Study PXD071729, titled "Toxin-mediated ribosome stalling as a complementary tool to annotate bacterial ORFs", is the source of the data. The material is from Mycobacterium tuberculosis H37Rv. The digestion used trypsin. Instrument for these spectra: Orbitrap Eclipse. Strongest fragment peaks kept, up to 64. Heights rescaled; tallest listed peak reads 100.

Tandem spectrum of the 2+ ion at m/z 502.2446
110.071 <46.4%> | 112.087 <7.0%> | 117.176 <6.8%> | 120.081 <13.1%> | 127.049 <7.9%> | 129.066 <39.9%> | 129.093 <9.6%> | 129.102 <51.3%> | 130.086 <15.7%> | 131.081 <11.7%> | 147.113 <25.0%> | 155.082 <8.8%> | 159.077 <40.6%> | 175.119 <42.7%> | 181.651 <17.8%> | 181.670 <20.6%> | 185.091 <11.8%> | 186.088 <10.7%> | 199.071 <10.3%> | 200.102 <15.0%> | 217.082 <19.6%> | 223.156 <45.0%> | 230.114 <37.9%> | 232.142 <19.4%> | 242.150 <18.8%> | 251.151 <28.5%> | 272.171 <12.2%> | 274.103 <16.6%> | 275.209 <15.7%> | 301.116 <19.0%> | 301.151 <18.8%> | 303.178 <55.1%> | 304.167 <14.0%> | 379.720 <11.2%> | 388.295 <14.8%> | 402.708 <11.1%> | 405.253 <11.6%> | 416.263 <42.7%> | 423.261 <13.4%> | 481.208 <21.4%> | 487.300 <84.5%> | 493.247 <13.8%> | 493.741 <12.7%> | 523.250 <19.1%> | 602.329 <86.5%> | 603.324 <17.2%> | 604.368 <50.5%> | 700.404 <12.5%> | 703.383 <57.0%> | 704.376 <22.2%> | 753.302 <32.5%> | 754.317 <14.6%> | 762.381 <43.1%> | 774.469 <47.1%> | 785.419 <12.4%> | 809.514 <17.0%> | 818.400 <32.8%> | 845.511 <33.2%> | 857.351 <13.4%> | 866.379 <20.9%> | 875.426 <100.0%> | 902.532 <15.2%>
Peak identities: 112.087 R-NH3 immonium, 129.066 b2, 175.119 y1, 186.088 b3, 232.142 y2, 242.150 int(IAG), 274.103 int(GDT), 301.116 b4, 303.178 y3, 416.263 y4, 487.300 y5, 602.329 y6, 703.383 y7, 818.400 y8, 875.426 y9
Ranked matches:
#1 GAGDTDAIAGR, 99%
Formula: C39H66N14O17 | Monoisotopic mass: 1002.4730 Da | Matched intensity: 39% | Bond coverage: 9 of 10 | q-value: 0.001 | Protein's organism: Mycobacterium tuberculosis | Neutral mass: 1002.475 Da | Residues the ladder does not order: G1-A2